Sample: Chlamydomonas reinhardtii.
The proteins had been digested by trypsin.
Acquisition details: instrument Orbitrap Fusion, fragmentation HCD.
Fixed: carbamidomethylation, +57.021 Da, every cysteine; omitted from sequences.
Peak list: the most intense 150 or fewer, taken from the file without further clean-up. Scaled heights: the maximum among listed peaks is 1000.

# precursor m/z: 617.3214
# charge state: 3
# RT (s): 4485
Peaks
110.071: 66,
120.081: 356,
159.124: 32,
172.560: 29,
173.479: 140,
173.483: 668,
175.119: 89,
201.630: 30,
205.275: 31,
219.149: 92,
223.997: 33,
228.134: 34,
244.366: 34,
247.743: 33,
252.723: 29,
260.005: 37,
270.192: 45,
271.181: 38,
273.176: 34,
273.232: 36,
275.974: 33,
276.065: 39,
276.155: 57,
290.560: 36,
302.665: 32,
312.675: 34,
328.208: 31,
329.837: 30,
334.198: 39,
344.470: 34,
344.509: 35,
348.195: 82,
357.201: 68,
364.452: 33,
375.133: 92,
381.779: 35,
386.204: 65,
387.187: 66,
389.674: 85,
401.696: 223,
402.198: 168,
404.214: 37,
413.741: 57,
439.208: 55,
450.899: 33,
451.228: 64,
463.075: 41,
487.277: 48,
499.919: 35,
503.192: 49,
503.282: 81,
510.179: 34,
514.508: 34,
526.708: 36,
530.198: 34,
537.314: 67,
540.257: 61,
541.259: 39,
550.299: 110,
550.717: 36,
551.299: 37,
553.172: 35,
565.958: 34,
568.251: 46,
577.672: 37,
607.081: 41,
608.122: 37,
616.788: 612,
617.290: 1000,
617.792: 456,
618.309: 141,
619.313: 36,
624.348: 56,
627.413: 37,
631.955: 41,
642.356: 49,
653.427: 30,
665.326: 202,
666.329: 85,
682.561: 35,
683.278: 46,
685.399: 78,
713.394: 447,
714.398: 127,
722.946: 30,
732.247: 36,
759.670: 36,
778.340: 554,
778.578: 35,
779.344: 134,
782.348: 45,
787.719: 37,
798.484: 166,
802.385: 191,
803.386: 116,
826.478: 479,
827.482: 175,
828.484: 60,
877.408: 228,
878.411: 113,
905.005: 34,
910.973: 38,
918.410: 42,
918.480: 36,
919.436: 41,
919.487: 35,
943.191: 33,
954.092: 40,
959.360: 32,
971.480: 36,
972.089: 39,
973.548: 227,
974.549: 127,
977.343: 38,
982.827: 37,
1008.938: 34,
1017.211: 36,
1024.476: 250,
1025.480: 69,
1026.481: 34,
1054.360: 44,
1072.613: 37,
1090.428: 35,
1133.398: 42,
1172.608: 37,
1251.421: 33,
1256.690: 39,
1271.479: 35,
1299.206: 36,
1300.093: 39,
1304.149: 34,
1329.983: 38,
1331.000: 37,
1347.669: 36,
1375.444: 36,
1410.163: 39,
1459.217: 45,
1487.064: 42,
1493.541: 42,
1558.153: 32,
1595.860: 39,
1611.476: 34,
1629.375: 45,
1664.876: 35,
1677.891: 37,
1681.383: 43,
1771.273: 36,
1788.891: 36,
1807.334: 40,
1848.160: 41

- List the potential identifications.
  LRPSTSALFVCDVQEK
Assignment confidence: 99%
Other candidates: none close

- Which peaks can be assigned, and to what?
  120.081: F immonium, 175.119: b3-H2O++, 228.134: internal VQ, 270.192: b2+, 276.065: internal CD, 276.155: y2+, 312.675: b6-H2O++, 348.195: b7-H2O++, 357.201: b7++, 375.133: internal VCD, 386.204: y3-H2O+, 387.187: y3-NH3+, 389.674: y6++, 404.214: y3+, 413.741: b8++, 439.208: y7++, 487.277: b9++, 503.192: internal CDVQ, 503.282: y4+, 537.314: b5-H2O+, 624.348: b6-H2O+, 642.356: b6+, 685.399: a7+, 713.394: b7+, 714.398: b7+ 13C, 778.340: y6+, 779.344: y6+ 13C, 798.484: a8+, 826.478: b8+, 827.482: b8+ 13C, 828.484: b8+ 13C2, 877.408: y7+, 878.411: y7+ 13C, 973.548: b9+, 974.549: b9+ 13C, 1024.476: y8+, 1025.480: y8+ 13C, 1026.481: y8+ 13C2, 1072.613: b10+, 1347.669: b12+

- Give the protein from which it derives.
  Isochorismatase-like domain-containing protein (CHLRE_09g403034v5, A0A2K3DF63), residues 9 to 24.

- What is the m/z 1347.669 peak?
  Assignment for m/z 1347.669: b12+, i.e. the first 12 residues (LRPSTSALFVCD), charge 1+.

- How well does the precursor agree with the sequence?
  Calculated m/z 617.3207 implies an error of +1.1 ppm.

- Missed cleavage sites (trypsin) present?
  None were missed.